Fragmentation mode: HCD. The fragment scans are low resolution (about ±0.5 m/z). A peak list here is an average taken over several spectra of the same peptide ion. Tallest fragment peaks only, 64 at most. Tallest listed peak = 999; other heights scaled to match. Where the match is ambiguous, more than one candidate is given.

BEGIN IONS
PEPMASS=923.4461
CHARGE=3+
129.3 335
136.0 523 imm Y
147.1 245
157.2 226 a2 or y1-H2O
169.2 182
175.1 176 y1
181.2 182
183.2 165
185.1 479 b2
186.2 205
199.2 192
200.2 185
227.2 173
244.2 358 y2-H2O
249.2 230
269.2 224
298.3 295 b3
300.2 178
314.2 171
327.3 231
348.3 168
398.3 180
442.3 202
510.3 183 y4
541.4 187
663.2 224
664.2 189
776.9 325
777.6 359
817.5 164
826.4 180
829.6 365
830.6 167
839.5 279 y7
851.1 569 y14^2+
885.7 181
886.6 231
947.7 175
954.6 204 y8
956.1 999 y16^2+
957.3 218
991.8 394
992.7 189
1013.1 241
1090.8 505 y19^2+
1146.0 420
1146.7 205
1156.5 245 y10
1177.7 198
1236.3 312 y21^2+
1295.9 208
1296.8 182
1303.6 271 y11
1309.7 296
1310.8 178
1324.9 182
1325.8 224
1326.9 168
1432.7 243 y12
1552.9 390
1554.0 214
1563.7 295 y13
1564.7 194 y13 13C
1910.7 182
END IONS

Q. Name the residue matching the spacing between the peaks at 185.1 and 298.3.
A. Delta = 113.2; match: leucine or isoleucine (L/I) (residue mass 113.1).

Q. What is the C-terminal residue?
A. Arginine, R.

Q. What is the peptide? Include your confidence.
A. LALYQGVIPIHMEFSDDAEETFSR (confidence 99%)

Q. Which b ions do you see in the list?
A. b2 and b3.

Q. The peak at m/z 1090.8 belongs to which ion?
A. m/z 1090.8 is assigned as y19^2+, that is, the last 19 residues (GVIPIHMEFSDDAEETFSR), charge 2+.

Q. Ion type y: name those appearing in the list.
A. y1, y4, y7, y8, y10, y11, y12, y13, y14, y16, y19 and y21.

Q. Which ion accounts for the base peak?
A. Assignment for m/z 956.1: y16^2+, i.e. the last 16 residues (PIHMEFSDDAEETFSR), charge 2+.